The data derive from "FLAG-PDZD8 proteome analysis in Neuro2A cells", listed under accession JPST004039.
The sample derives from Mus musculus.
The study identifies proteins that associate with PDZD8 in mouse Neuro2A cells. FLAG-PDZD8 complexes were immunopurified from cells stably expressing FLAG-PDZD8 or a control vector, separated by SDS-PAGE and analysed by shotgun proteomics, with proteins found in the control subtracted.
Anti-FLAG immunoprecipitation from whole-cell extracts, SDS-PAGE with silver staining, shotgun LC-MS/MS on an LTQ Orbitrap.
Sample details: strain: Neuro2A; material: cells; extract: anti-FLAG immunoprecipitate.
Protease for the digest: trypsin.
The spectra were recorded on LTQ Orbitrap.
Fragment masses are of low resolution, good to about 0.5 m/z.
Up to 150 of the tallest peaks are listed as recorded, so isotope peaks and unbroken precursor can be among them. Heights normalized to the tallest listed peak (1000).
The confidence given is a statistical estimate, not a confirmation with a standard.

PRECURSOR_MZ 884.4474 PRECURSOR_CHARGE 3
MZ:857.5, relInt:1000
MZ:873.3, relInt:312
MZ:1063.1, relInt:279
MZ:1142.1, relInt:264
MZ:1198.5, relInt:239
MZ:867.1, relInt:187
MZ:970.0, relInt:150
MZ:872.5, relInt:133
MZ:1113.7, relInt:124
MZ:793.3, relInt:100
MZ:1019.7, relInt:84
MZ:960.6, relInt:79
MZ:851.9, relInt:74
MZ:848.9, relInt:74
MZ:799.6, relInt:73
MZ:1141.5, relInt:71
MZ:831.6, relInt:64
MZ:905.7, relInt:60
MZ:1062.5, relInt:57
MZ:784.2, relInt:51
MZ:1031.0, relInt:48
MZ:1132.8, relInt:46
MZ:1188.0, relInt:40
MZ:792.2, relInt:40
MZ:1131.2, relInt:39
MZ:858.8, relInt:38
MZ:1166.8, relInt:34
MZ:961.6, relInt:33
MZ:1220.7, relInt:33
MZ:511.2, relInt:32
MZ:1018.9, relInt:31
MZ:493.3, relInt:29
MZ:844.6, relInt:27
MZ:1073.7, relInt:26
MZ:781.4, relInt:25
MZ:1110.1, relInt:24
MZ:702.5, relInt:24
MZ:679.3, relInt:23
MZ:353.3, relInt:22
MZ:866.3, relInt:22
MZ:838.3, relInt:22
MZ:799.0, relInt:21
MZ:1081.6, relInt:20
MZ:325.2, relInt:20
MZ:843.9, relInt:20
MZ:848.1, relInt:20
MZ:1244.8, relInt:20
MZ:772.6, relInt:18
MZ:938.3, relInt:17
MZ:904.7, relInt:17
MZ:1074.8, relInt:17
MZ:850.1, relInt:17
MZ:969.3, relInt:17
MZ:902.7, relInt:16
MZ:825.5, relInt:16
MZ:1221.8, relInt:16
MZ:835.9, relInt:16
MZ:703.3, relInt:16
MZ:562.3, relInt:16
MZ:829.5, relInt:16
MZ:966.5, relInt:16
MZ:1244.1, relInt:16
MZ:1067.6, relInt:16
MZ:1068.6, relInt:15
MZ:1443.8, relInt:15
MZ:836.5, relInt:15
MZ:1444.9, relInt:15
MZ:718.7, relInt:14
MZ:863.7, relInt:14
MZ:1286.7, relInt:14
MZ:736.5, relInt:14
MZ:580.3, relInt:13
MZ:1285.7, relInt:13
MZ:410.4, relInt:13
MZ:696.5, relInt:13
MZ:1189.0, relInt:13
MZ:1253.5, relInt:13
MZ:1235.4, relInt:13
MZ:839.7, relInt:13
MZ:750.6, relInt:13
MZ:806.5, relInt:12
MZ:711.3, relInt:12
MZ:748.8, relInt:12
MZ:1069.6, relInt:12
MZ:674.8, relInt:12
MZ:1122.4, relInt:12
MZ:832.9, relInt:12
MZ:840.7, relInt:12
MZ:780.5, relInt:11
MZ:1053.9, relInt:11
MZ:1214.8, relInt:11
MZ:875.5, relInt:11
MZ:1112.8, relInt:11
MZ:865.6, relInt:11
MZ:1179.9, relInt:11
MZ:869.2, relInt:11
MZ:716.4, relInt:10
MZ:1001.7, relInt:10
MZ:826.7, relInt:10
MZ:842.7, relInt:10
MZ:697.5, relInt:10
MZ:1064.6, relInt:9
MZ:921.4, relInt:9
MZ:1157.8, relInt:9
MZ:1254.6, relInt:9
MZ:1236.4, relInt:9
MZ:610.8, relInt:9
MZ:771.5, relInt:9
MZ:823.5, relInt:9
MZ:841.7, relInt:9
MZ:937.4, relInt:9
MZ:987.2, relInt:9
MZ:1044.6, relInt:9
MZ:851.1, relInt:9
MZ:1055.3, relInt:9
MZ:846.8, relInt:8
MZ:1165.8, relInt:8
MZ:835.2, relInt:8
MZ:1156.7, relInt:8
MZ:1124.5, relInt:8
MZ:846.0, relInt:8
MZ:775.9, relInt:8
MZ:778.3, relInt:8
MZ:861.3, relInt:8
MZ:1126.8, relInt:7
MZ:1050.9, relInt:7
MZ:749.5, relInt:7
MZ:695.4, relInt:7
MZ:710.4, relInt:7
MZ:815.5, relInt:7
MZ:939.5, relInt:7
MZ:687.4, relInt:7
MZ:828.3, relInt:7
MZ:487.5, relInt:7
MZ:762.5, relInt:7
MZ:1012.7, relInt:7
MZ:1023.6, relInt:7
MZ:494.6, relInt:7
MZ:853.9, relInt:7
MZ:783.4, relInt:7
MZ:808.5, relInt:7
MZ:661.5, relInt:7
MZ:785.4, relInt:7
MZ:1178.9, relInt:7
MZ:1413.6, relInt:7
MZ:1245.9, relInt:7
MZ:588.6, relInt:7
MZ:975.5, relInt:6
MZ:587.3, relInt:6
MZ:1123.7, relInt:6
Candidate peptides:
* QQLGTSVELEM[+15.9949]AKM[+15.9949]LEENTNILK	high, 99%
Calculated monoisotopic mass: 2650.3194 Da
Precursor mass error: +0.4 ppm
Share of listed intensity explained: 18%
Order taken from the database: G4-T5, E8-E10, M11-K13, L15-E16, N18-K23
Identified fragments: y6 at 702.5, y7 at 831.6, y9 at 1073.7, y10 at 1220.7, y13²⁺ at 784.2, y16²⁺ at 970.0, y17²⁺ at 1018.9, y18²⁺ at 1062.5, y20²⁺ at 1141.5, y21²⁺ at 1198.5, y21-H2O³⁺ at 793.3, b3-NH3 at 353.3, b5-NH3 at 511.2, b20-H2O²⁺ at 1131.2, y9 M+1 at 1074.8, y10 M+1 at 1221.8